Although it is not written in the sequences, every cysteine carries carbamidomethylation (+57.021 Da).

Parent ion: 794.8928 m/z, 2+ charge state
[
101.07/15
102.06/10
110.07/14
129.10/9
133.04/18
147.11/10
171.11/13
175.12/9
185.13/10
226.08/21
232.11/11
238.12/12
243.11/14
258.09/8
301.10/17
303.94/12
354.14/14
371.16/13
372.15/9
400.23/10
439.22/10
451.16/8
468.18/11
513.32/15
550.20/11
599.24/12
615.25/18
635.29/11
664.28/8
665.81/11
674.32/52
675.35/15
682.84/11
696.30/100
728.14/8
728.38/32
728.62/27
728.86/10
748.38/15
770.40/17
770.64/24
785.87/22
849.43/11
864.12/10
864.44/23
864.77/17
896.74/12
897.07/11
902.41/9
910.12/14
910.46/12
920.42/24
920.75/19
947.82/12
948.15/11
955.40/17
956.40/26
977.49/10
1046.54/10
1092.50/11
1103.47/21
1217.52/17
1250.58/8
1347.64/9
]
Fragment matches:
y(1) +R 175.12
y(5) 635.29
y(6) +L 748.38
y(7) +T 849.43
y(8) +Q 977.49
y(11) +SAD 1250.58
y(12) +P 1347.64
y(12)²⁺ 674.32
b(2) +IG 171.11
y(12)-NH3²⁺ 665.81
imm(Q) 101.07
Sequences that fit:
  IGAPSADQTLTNMNR (99%)
Mods: none; Calculated mass: 1587.7675 Da; Precursor mass error: +2.2 ppm; Explained intensity: 16%; Protein: E3 ubiquitin-protein ligase UHRF2 (Uhrf2, Q7TMI3); Residues: 522-536; Observed mass: 1587.771 Da; Order not fixed by the main ion series: I1-G2, S5-D7, T11-N14
Probable co-eluting peptide: ENQNFCVPCYEK/2 at m/z 794.34, with y(1) 147.11, b(3) 372.15, y(3) 439.22, y(5) 696.30, y(7) 955.40

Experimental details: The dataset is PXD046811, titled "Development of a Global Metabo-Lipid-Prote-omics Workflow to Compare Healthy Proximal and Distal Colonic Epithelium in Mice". Species of origin: Mus musculus. Proteins were proteolysed with trypsin. Instrument: Q Exactive HF-X, HCD.